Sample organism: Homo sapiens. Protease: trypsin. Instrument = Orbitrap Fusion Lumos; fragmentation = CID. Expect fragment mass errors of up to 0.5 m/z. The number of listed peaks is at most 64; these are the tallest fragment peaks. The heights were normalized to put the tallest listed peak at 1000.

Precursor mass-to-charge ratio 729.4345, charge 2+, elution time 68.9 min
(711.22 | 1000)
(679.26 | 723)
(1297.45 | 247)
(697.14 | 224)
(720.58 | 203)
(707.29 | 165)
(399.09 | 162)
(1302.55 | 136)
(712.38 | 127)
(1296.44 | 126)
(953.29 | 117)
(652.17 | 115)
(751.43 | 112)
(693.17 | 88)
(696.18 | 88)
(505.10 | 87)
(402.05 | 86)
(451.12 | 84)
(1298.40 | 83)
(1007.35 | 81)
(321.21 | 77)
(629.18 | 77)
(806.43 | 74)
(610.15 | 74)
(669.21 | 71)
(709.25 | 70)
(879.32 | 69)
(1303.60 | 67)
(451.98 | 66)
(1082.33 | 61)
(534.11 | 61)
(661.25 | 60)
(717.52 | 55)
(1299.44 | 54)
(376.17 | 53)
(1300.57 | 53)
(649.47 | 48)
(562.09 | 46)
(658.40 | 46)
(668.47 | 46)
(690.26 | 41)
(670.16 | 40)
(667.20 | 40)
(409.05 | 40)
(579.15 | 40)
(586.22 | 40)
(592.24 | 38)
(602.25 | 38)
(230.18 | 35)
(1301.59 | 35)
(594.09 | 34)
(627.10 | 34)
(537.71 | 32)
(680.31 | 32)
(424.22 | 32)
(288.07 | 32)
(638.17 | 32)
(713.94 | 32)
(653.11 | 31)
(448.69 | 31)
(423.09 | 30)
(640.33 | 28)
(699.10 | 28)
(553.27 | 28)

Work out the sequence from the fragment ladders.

A neutral mass of 1456.854 Da follows from the precursor at m/z 729.4345 with charge 2+.

y ladder, starting at 19.018 for water plus a proton, read from the C-terminus:
y1 451.12: +432.10 = K(+304.21)
y2 579.15: +128.03 = Q
y3 707.29: +128.14 = Q
y4 806.43: +99.14 = V
y5 953.29: +146.86 = F
Beyond the last y ion, up to the whole peptide (MH+): 504.57 = perhaps A + E, or C + P, or L/I + S, or T + V, after taking off the terminal +304.21 (order unknown)

Beginning at a proton (1.007), read the b ions from the N-terminus:
b1 376.17: +375.16 = A with the terminal +304.21
b2 505.10: +128.93 = E
b3 652.17: +147.07 = F
b4 751.43: +99.26 = V
b5 879.32: +127.89 = Q
b6 1007.35: +128.03 = Q
End of the b ladder to MH+ - H2O: 432.50 = K(+304.21)

For the matched peptide, (+304.21)-AEFVQQK(+304.21), the calculated mass is 1456.854 Da.

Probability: 99%
Fragment matches: precursor-H2O++ at 720.58, y3 at 707.29, y5 at 953.29, b3 at 652.17, b4 at 751.43, b2 at 505.10, y1 at 451.12, b6 at 1007.35, y4 at 806.43, b5 at 879.32, b1 at 376.17, y2-NH3 at 562.09, y3-NH3 at 690.26, y2 at 579.15, b3 isotope at 653.11